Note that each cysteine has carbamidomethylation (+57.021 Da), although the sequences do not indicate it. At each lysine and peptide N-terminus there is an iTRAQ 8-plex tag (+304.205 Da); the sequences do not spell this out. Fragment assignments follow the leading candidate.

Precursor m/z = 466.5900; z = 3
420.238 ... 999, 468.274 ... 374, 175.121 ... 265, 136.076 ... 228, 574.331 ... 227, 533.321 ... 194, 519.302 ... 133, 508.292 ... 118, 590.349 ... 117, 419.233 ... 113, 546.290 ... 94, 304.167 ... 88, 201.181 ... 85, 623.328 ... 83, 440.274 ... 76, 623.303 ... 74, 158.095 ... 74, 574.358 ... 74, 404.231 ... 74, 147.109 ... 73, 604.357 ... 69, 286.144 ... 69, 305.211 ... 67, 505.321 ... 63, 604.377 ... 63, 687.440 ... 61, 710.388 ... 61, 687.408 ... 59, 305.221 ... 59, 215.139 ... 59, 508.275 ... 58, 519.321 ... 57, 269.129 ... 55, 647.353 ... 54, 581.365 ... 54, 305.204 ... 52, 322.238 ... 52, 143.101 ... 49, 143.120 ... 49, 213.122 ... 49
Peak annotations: y1-NH3 (158.095), y1 (175.121), y2 (304.167), whole tag (305.211), b1 (420.238), a2 (505.321), b2 (533.321), y4 (546.290), b3 (604.357)
Peptide matches:
- DLAFTLEER, probability 99%
Modifications: only the fixed ones
Chemical formula: C55[13C]7H100N15[15N]O20
Calculated monoisotopic mass: 1396.7505 Da
Error: -1.7 ppm
Bonds covered: 6 of 8
Protein match: Malic enzyme (ME1, A0ABI7X4M8)
Location: 39-47
Taxon: Felis catus

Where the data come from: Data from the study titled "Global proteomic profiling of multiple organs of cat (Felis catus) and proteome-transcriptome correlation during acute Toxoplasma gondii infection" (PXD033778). Sample source (organism): Felis catus. Proteins were digested with trypsin. Note that the instrument was TripleTOF 5600.